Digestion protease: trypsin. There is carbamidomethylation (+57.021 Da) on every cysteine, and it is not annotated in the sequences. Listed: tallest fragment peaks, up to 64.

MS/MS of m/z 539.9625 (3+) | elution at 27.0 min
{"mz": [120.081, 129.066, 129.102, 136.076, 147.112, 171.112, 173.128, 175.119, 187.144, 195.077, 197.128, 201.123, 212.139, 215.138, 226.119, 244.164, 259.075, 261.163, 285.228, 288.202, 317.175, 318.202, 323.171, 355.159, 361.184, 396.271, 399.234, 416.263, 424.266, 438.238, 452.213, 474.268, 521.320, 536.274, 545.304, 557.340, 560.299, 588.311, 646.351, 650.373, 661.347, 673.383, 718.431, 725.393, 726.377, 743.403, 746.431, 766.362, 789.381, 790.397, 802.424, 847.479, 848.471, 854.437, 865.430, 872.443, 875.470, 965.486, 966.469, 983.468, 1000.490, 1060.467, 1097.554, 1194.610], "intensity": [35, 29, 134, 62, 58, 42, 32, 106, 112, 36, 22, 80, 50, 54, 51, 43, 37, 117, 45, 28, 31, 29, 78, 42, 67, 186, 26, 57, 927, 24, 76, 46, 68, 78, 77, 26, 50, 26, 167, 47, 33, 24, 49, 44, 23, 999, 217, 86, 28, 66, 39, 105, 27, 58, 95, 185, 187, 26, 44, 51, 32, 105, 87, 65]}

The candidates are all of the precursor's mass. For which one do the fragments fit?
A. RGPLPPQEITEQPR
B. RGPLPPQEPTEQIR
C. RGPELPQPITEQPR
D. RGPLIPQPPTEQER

Answer: B
Compare the matched b and y ions: 13 for A, 15 for B, 6 for C and 3 for D.

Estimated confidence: high
Identified fragments:
m/z 175.119: y1
m/z 288.202: y2
m/z 416.263: y3
m/z 545.304: y4
m/z 646.351: y5
m/z 743.403: y6
m/z 872.443: y7
m/z 1097.554: y9
m/z 1194.610: y10
m/z 424.266: b4
m/z 521.320: b5
m/z 261.163: b5 2+
m/z 746.431: b7
m/z 875.470: b8
m/z 438.238: b8 2+
m/z 399.234: y3-NH3
m/z 725.393: y6-H2O
m/z 726.377: y6-NH3
m/z 854.437: y7-H2O
m/z 983.468: y8-NH3
m/z 396.271: a4
m/z 718.431: a7
m/z 847.479: a8
m/z 226.119: PQ internal
m/z 323.171: PPQ internal
m/z 355.159: PQE internal
m/z 452.213: PPQE internal